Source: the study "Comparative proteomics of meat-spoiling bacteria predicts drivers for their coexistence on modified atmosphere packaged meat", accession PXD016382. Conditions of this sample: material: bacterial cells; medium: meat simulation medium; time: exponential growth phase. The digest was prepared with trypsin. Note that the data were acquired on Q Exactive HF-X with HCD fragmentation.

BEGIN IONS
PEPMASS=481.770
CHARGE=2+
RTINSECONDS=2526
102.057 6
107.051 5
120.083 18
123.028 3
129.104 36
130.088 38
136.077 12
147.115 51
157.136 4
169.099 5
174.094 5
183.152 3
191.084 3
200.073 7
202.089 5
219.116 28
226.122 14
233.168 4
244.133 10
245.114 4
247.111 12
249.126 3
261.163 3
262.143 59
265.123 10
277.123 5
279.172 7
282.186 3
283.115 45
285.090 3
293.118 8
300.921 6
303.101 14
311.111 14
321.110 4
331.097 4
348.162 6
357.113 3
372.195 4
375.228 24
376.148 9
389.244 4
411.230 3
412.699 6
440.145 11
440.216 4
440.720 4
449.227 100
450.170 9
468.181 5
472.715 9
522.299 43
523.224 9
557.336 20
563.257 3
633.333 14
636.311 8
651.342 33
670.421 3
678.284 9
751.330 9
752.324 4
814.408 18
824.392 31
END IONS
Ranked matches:
* EYLPAIEK	very likely
PTMs: none
Chemical formula: C45H71N9O14
Theoretical neutral mass: 961.5120 Da
Bond coverage: 4 of 7
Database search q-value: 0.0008
Source protein: Pyruvate kinase (pyk, A0AAW9JYQ7)
Position in protein: 518-525
Taxon: Carnobacterium maltaromaticum
Measured neutral mass: 961.525 Da
Order not fixed by the main ion series: E1-Y2, P4-A5, I6-E7
Matched peaks:
a(1)	102.057
y(1)-H2O	129.104
y(1)-NH3	130.088
Y immonium	136.077
y(1)	147.115
a(2)	265.123
y(5)++	279.172
b(2)	293.118
y(3)	389.244
y(5)	557.336
y(6)	670.421
Probably mixed in: M[+15.9949]YEFLDK [z=2] - y(2) 262.143, b(2) 311.111, y(3) 375.228, y(4) 522.299, y(5) 651.342, y(6) 814.408